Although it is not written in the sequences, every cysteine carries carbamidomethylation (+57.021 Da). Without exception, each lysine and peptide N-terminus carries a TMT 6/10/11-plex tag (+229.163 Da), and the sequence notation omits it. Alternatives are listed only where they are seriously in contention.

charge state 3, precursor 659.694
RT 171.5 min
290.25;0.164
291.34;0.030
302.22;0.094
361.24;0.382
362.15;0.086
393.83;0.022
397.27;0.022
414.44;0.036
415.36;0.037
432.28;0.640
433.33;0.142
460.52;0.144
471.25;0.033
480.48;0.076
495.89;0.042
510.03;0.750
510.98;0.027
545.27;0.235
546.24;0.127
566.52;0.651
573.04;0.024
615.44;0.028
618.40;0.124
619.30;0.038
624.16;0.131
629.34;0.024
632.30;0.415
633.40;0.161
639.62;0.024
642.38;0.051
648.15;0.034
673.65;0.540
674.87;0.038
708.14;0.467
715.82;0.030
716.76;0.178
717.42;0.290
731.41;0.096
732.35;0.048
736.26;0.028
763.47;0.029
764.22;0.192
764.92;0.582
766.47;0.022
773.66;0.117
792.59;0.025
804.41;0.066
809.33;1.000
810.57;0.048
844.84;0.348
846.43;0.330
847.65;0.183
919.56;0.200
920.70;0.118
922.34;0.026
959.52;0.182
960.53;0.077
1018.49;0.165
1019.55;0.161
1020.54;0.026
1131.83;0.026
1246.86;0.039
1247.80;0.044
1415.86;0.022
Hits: {"ALGFWDVIDVSLAADR": 0.99}
Modifications: only the fixed ones
Theoretical neutral mass: 1976.0570 Da
Bond coverage: 12 of 15
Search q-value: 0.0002
Residues the ladder does not order: A1-L2, G3-F4, D15-R16
Annotated peaks:
- y(2), 290.25
- y(3), 361.24
- y(3) isotope, 362.15
- b(2), 414.44
- y(4), 432.28
- y(4) isotope, 433.33
- b(6)++, 460.52
- y(9)++, 480.48
- b(7)++, 510.03
- y(5), 545.27
- b(8)++, 566.52
- b(4), 618.40
- b(4) isotope, 619.30
- b(9)++, 624.16
- y(6), 632.30
- y(6) isotope, 633.40
- b(10)++, 673.65
- b(11)-H2O++, 708.14
- b(11)++, 716.76
- y(7), 731.41
- y(7) isotope, 732.35
- b(12)++ or y(14)-H2O++, 773.66
- b(5), 804.41
- b(13)++, 809.33
- b(14)++, 844.84
- y(8), 846.43
- b(6), 919.56
- b(6) isotope, 920.70
- y(9), 959.52
- y(9) isotope, 960.53
- b(7), 1018.49
- b(8), 1131.83
- b(9), 1246.86

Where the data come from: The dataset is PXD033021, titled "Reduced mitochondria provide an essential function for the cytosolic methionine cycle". Sample origin: Paratrimastix pyriformis. The sample: material: cells; tmt channels: differential centrifugation subcellular fractions (LOPIT). The proteins had been digested by trypsin. Spectra from Orbitrap Fusion, fragmentation method CID. MS2 resolution: low (0.5 m/z tolerance).